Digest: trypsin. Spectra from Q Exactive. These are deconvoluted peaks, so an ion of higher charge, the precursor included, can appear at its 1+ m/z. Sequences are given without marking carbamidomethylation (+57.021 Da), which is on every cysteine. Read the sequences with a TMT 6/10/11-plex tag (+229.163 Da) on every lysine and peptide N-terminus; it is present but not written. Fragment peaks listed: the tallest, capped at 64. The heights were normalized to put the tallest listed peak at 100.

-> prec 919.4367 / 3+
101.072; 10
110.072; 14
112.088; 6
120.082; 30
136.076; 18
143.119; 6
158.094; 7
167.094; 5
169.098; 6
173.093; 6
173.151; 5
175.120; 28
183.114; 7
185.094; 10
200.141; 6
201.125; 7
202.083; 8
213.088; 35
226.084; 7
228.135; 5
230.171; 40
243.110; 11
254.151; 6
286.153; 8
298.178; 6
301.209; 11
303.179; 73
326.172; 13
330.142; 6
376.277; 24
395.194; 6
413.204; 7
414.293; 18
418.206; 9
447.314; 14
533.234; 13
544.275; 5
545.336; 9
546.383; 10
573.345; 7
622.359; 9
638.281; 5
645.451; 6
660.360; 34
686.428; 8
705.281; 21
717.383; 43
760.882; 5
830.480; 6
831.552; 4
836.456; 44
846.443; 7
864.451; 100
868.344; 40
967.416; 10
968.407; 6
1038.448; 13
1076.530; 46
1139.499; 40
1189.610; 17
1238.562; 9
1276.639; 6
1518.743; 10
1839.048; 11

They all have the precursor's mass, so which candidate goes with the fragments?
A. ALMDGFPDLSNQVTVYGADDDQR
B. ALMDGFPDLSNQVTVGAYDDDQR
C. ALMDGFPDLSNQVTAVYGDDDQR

ALMDGFPDLSNQVTAVYGDDDQR, labeled C. The counts of b and y ions that match are 17 for A, 17 for B and 20 for C.

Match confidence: 99%
Interpreted peaks:
* 101.072 = immonium Q
* 112.088 = immonium R-NH3
* 120.082 = immonium F
* 136.076 = immonium Y
* 158.094 = y1-NH3
* 173.093 = TA internal
* 175.120 = y1
* 183.114 = LS-H2O internal
* 185.094 = PD-CO internal
* 200.141 = QV-CO internal
* 201.125 = LS internal
* 202.083 = SN internal
* 213.088 = PD internal
* 228.135 = QV internal
* 230.171 = intact tag
* 243.110 = NQ internal
* 286.153 = y2-NH3
* 301.209 = b1
* 303.179 = y2
* 326.172 = PDL internal
* 330.142 = SNQ internal
* 413.204 = PDLS internal
* 414.293 = b2
* 418.206 = y3
* 533.234 = y4
* 545.336 = b3
* 660.360 = b4
* 705.281 = y6
* 717.383 = b5
* 836.456 = a6
* 846.443 = b6-H2O
* 864.451 = b6
* 868.344 = y7
* 967.416 = y8
* 1038.448 = y9
* 1076.530 = b8
* 1139.499 = y10
* 1189.610 = b9
* 1238.562 = y11
* 1276.639 = b10
* 1518.743 = b12